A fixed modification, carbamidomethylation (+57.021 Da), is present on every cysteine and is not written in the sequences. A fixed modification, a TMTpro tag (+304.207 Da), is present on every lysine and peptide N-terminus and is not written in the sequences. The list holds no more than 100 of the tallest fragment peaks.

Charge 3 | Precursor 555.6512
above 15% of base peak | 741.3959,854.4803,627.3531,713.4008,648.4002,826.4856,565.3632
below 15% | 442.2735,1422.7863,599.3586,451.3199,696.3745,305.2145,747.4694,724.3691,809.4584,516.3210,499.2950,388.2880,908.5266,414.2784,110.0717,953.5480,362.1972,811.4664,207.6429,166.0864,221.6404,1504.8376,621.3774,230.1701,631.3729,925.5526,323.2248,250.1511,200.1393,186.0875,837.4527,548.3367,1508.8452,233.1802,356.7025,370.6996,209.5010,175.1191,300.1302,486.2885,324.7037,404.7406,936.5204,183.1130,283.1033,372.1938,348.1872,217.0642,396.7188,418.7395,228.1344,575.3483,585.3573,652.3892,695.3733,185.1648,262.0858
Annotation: 110.0717: imm H | 186.0875: int GQ | 200.1393: int NL-CO | 221.6404: b1++ | 228.1344: int NL | 250.1511: b2++ | 262.0858: int M[+15.9949]N | 300.1302: int GQN | 305.2145: cleaved tag | 324.7037: y3-CH4SO++ | 348.1872: y3-NH3++ | 356.7025: y3++ | 362.1972: b4-H2O++ | 414.2784: a1 | 418.7395: b5-H2O++ | 442.2735: b1 | 451.3199: y1 | 499.2950: b2 | 548.3367: y2-NH3 | 565.3632: y2 | 599.3586: a3 | 627.3531: b3 | 648.4002: y3-CH4SO | 695.3733: y3-NH3 | 713.4008: a4 | 724.3691: b4-NH3 | 741.3959: b4 | 747.4694: y4-CH4SO | 811.4664: y4 | 826.4856: a5 | 837.4527: b5-NH3 | 854.4803: b5 | 925.5526: a6 | 936.5204: b6-NH3 | 953.5480: b6
Candidates, best first:
1. HGQNLVM[+15.9949]NK (confidence 0.99)
Elemental formula: C59[13C]14H123N17[15N]4O20S
Calculated monoisotopic mass: 1663.9325 Da
Precursor mass error: -0.4 ppm
Intensity explained: 80%
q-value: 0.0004
From protein: Glutathione synthetase (GSS, A0A9F5IWY5)
Location: 435-443
Taxon: Python bivittatus

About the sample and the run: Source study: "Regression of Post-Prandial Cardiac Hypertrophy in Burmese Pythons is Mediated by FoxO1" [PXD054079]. Sample organism: Python bivittatus. Recorded for this sample: material: heart ventricle tissue; mixed: pooled feeding timepoints (TMT multiplex). Digestion: trypsin. Source instrument: Q Exactive HF-X. These are deconvoluted peaks, so an ion of higher charge, the precursor included, can appear at its 1+ m/z.